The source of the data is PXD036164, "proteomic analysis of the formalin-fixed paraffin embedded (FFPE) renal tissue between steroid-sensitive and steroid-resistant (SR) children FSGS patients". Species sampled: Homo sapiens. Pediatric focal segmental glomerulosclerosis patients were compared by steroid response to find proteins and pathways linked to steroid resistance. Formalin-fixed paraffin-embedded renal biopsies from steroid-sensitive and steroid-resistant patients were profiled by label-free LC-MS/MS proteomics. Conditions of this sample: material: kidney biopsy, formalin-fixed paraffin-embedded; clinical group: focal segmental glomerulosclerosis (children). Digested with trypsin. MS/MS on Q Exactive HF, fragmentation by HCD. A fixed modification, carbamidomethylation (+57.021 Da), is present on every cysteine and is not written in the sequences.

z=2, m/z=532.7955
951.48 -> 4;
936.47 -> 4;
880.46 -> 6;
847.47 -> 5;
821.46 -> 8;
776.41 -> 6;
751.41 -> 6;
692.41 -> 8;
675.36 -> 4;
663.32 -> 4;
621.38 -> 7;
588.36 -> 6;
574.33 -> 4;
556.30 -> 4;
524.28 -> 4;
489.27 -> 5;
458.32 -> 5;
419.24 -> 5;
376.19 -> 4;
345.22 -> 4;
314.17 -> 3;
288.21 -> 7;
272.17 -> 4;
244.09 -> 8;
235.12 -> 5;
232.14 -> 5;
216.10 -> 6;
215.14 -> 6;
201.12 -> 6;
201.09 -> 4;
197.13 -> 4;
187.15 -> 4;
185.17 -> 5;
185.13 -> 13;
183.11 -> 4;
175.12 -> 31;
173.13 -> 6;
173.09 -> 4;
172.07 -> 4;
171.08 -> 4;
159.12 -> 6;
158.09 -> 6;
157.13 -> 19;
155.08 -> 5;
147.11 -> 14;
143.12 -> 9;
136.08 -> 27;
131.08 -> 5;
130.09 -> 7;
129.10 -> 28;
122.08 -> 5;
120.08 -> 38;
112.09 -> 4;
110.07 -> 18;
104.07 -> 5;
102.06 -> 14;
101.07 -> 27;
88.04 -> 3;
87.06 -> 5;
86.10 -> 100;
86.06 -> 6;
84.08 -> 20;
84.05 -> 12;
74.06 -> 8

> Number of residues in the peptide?
9 amino acid residues.

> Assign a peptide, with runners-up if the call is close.
LAEYSVNIR
Reliability: high

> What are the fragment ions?
84.05 = imm E-18; 86.10 = imm L/I; 87.06 = imm N; 102.06 = imm E; 112.09 = imm R-17; 136.08 = imm Y; 157.13 = a2; 158.09 = y1-17; 175.12 = y1; 185.13 = b2; 288.21 = y2; 314.17 = b3; 524.28 = p-17^2; 588.36 = y5; 751.41 = y6; 880.46 = y7; 951.48 = y8

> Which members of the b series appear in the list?
b2 and b3.

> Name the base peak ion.
At m/z 86.10 the ion is imm L/I, which denotes the immonium ion of leucine or isoleucine.

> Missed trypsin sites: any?
Count: 0.

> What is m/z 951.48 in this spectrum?
The signal at m/z 951.48 corresponds to y8, namely the last 8 residues (AEYSVNIR), charge 1+.